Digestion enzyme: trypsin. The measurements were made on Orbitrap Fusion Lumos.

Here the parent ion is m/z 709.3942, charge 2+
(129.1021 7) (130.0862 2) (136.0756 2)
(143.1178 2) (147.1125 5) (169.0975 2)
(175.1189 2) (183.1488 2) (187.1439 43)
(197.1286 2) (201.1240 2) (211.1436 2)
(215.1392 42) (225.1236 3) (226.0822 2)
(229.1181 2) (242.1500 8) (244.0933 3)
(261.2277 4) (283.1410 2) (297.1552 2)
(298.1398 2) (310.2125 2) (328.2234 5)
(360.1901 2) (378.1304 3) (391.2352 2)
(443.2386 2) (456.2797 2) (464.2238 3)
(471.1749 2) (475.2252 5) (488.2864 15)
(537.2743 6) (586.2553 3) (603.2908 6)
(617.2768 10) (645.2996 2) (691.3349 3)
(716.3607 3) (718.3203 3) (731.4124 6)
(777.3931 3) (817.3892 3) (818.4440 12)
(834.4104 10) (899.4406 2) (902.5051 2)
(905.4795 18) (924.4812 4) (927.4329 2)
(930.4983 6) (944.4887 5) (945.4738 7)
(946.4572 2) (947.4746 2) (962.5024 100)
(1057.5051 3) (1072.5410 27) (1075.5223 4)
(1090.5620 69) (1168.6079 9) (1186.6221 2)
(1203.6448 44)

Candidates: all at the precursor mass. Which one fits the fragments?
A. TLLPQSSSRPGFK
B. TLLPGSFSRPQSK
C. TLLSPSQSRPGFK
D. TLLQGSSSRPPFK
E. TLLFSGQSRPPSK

Choice D (TLLQGSSSRPPFK). Matches among the b and y ions: 5 for A, 5 for B, 5 for C, 13 for D and 5 for E.

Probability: 0.99
Assignments:
y1 +K	147.1125
y3 +PF	391.2352
y4 +P	488.2864
y6 +SR	731.4124
y7 +S	818.4440
y8 +S	905.4795
y9 +G	962.5024
y10 +Q	1090.5620
y11 +L	1203.6448
b2 +TL	215.1392
b3 +L	328.2234
b4 +Q	456.2797
b9	930.4983
y1-H2O	129.1021
y1-NH3	130.0862
y9-H2O	944.4887
y9-NH3	945.4738
y10-H2O	1072.5410
y10-NH3++	537.2743
y11-NH3	1186.6221
b2-H2O	197.1286
b3-H2O	310.2125
a2	187.1439
a9	902.5051
internal-LQ	242.1500